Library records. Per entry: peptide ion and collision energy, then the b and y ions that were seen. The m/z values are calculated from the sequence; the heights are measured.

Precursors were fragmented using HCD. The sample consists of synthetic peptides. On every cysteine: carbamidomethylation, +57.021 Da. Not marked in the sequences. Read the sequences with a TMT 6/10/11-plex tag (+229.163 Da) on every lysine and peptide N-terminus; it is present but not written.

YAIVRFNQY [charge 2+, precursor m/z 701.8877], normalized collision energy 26
182.08 8 y1
310.14 9 y2
393.23 53 b1
416.77 30 b5^2
464.27 32 b2
490.30 9 b6^2
547.32 37 b7^2
577.35 58 b3
611.35 95 b8^2
676.42 47 b4
727.35 13 y5
826.42 31 y6
832.52 11 b5
939.50 25 y7
1010.54 100 y8
1093.64 13 b7

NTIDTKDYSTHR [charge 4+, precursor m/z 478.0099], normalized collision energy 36
156.59 2 y2^2
175.12 23 y1
207.12 1 y3^2
250.63 2 y4^2
312.18 8 y2
332.16 1 y5^2
344.21 26 b1
413.23 12 y3
445.26 100 b2
500.26 38 y4
558.34 10 b3
566.34 6 b6^2
568.31 12 y7^2
618.83 22 y8^2
623.86 41 b7^2
663.32 25 y5
673.37 18 b4
676.34 49 y9^2
705.39 2 b8^2
774.42 2 b5
778.35 16 y6

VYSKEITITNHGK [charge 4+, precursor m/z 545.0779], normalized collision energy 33
285.68 58 y3^2
329.24 4 b1
342.70 13 y4^2
376.28 23 y1
393.23 14 y5^2
433.30 100 y2
449.77 2 y6^2
468.80 6 b4^2
492.30 7 b2
533.32 25 b5^2
562.67 1 y11^3
570.36 24 y3
582.34 14 b11^3
589.86 25 b6^2
601.35 7 b12^3
617.02 6 y12^3
640.39 50 b7^2
684.40 11 y4
696.93 25 b8^2
747.45 30 b9^2
785.45 6 y5
804.47 50 b10^2

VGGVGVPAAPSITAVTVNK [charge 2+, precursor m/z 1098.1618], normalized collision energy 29
329.24 9 b1
376.28 9 y1
386.26 3 b2
443.28 6 b3
490.32 16 y2
542.35 16 b4
589.39 6 y3
599.37 31 b5
690.43 19 y4
698.44 100 b6
749.45 6 y13^2
789.50 6 y5
860.54 6 y6
866.53 16 b8
937.57 34 b9
961.59 9 y7
1234.74 3 b12
1258.76 41 y10
1329.79 9 y11
1497.88 88 y13
1505.89 6 b15
1653.97 9 y15
1867.09 3 y18

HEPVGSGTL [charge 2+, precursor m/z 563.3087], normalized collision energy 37
132.10 12 y1
233.15 21 y2
290.17 2 y3
346.70 22 b4^2
367.23 29 b1
375.21 18 b5^2
418.73 5 b6^2
434.22 2 y5
447.24 10 b7^2
496.27 100 b2
497.76 2 b8^2
593.32 11 b3
630.35 2 y7
692.39 29 b4
749.41 15 b5
836.45 6 b6
893.47 11 b7
994.52 2 b8

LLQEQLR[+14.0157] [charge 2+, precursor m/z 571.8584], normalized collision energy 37
189.13 100 y1
302.22 6 y2
343.25 50 b1
430.28 21 y3
456.34 37 b2
559.32 9 y4
584.40 36 b3
687.38 14 y5
713.44 35 b4
800.46 29 y6
841.50 41 b5
954.58 12 b6

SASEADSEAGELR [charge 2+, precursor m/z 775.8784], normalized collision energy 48
175.12 100 y1
288.20 83 y2
317.20 51 b1
388.24 26 b2
417.25 3 y3
474.27 7 y4
475.27 21 b3
545.30 27 y5
604.31 34 b4
674.35 3 y6
675.35 14 b5
761.38 32 y7
790.38 35 b6
876.41 3 y8
877.41 10 b7
947.44 4 y9
1006.45 8 b8
1076.49 1 y10
1077.49 2 b9
1134.51 3 b10
1163.52 1 y11
1234.55 1 y12

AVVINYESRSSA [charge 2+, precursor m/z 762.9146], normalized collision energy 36
301.21 100 b1
400.28 77 b2
499.34 73 b3
507.25 63 y5
612.43 41 b4
631.36 33 b9^2
718.39 31 b11^2
726.47 65 b5
799.36 21 y7
913.40 14 y8
1018.58 31 b7
1026.49 31 y9
1125.55 30 y10
1224.62 46 y11

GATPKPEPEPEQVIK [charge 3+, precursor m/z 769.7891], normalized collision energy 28
287.19 2 b1
358.23 4 b2
376.28 16 y1
457.30 32 b5^2
459.28 10 b3
471.79 13 y6^2
489.36 13 y2
505.82 1 b6^2
570.34 100 b7^2
584.84 7 y8^2
588.43 7 y3
618.87 3 b8^2
683.39 68 b9^2
697.89 3 y10^2
716.49 7 y4
731.92 2 b10^2
796.44 11 b11^2
845.53 1 y5
860.47 9 b12^2
910.00 9 b13^2
913.59 4 b5
925.05 9 y12^2
942.58 26 y6
966.55 6 b14^2
975.57 3 y13^2
1071.62 1 y7
1139.68 4 b7
1168.68 23 y8
1365.78 3 b9
1394.77 6 y10

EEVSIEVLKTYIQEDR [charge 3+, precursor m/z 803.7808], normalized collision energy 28
175.12 100 y1
274.13 1 y4^2
290.15 52 y2
359.21 25 b1
419.19 5 y3
488.26 36 b2
547.25 10 y4
587.32 21 b3
641.35 10 y8^2
660.33 8 y5
674.36 22 b4
697.90 11 y9^2
743.45 37 b9^2
747.43 24 y10^2
787.44 18 b5
793.97 21 b10^2
811.95 8 y11^2
823.39 13 y6
868.49 7 y12^2
875.51 22 b11^2
912.01 16 y13^2
916.48 36 b6
924.44 21 y7
932.05 19 b12^2
961.54 14 y14^2
996.08 10 b13^2
1015.55 15 b7
1026.06 15 y15^2
1060.60 24 b14^2
1118.11 48 b15^2
1281.70 8 y8
1394.78 6 y9
1493.85 2 y10
1622.90 2 y11
1823.01 2 y13

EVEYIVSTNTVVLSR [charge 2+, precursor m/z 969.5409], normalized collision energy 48
175.12 33 y1
262.15 8 y2
359.21 100 b1
375.24 6 y3
458.28 30 b2
474.30 6 y4
573.37 4 y5
587.32 74 b3
674.42 3 y6
750.39 54 b4
788.46 2 y7
863.47 24 b5
962.54 6 b6
976.54 2 y9
1049.57 1 b7
1075.61 2 y10

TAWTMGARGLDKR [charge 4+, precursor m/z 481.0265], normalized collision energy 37
175.12 9 y1
266.69 100 y2^2
331.22 4 b1
402.26 11 b2
409.26 2 y5^2
530.96 2 y12^3
532.38 3 y2
551.34 2 y8^2
552.79 2 b8^2
583.00 4 b12^3
588.33 10 b3
616.86 2 y9^2
637.85 3 b10^2
667.38 4 y10^2
689.38 6 b4
695.36 45 b11^2
760.42 3 y11^2
795.94 4 y12^2
820.42 1 b5
877.44 1 b6
1161.60 1 b9

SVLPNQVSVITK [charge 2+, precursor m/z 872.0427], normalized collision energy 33
317.20 27 b1
376.28 22 y1
416.27 73 b2
477.32 30 y2
529.35 100 b3
590.41 20 y3
607.87 3 y9^2
626.41 1 b4
664.41 2 y10^2
689.48 6 y4
740.45 4 b5
776.51 17 y5
868.51 7 b6
875.58 7 y6
967.58 5 b7
1003.63 2 y7
1054.61 3 b8
1117.68 2 y8
1153.68 3 b9
1214.73 27 y9
1266.76 2 b10
1327.81 3 y10

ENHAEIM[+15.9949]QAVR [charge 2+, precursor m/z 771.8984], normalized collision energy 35
175.12 100 y1
345.22 14 y3
359.21 97 b1
405.70 41 b5^2
462.24 31 b6^2
473.26 76 b2
535.76 29 b7^2
599.79 40 b8^2
610.31 53 b3
635.31 34 b9^2
681.35 55 b4
733.40 28 y6
810.39 84 b5
862.45 14 y7
923.48 34 b6
933.48 33 y8
1070.54 24 y9
1184.58 17 y10